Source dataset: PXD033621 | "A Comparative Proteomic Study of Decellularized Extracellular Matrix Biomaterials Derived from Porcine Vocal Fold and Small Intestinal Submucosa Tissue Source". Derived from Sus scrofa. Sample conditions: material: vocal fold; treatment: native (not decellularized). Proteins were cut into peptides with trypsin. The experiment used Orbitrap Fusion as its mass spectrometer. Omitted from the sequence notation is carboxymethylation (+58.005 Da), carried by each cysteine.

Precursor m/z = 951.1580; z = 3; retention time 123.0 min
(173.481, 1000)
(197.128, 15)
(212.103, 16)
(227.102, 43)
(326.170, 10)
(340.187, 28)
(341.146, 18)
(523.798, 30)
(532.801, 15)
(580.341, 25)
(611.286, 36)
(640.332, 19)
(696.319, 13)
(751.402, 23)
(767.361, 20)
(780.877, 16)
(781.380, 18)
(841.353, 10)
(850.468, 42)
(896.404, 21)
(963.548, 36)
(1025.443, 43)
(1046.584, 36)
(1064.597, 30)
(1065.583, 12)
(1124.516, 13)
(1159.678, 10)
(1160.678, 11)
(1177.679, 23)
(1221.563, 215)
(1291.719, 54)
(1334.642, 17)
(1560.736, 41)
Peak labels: 326.170 -> int(IPD); 340.187 -> int(PEL); 341.146 -> int(NPE); 611.286 -> y11^2+; 640.332 -> int(PDSQVI); 696.319 -> y6; 751.402 -> b7; 767.361 -> y7; 780.877 -> y14^2+; 781.380 -> y14^2+ isotope; 850.468 -> b8; 896.404 -> y8; 963.548 -> b9; 1025.443 -> y9; 1046.584 -> b10-18; 1064.597 -> b10; 1124.516 -> y10; 1159.678 -> b11-18; 1160.678 -> b11-17; 1177.679 -> b11; 1221.563 -> y11; 1291.719 -> b12; 1334.642 -> y12; 1560.736 -> y14
Best match: LPIPDSQVITINPELPVEEAAEDYAK
Estimated confidence: confident
PTMs: none; Mass error: -0.6 ppm; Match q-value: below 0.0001; Species: Sus scrofa; Precursor neutral mass: 2850.452 Da; Residues whose order the peaks leave open: L1-Q7, P13-E14, A21-K26